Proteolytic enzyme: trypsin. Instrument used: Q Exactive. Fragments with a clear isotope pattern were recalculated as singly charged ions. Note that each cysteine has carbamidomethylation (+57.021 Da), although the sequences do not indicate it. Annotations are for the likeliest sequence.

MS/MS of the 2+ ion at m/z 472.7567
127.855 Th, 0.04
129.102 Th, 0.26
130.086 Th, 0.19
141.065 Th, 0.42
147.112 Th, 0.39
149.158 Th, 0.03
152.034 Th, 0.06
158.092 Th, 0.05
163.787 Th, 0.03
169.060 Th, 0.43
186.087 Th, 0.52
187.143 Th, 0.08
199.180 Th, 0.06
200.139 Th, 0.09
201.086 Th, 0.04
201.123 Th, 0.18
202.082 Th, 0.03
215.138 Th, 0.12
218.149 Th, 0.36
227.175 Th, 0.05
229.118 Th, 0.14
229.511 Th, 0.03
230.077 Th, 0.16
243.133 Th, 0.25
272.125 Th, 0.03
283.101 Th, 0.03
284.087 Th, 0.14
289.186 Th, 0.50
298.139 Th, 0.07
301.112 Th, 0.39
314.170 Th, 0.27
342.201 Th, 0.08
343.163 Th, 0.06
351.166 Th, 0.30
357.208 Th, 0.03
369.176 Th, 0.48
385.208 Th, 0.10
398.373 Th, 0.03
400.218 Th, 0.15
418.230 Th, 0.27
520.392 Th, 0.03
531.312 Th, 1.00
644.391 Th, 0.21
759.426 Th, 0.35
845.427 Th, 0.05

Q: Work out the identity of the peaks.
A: 531.312 [y5] | 186.087 [b2] | 289.186 [y3] | 169.060 [b2-NH3] | 301.112 [b3] | 147.112 [y1] | 218.149 [y2] | 759.426 [y7] | 418.230 [y4] | 314.170 [internal LEA] | 129.102 [y1-H2O] | 243.133 [internal LE] | 644.391 [y6] | 130.086 [y1-NH3] | 201.123 [y2-NH3] | 230.077 [internal ND] | 400.218 [y4-H2O] | 229.118 [internal DI] | 284.087 [b3-NH3] | 215.138 [internal LE-CO] | 385.208 [internal LEAA] | 200.139 [y2-H2O] | 342.201 [internal DIL] | 199.180 [internal IL-CO] | 343.163 [internal NDI] | 158.092 [a2] | 227.175 [internal IL] | 201.086 [internal EA] | 202.082 [internal ND-CO] | 272.125 [internal EAA] | 283.101 [b3-H2O]

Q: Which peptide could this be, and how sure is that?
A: ANDILEAAK - 99%

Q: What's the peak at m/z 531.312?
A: m/z 531.312 is y5: the last 5 residues (LEAAK), charge 1+.

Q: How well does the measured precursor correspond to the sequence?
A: The expected m/z is 472.7560, making the error +1.5 ppm.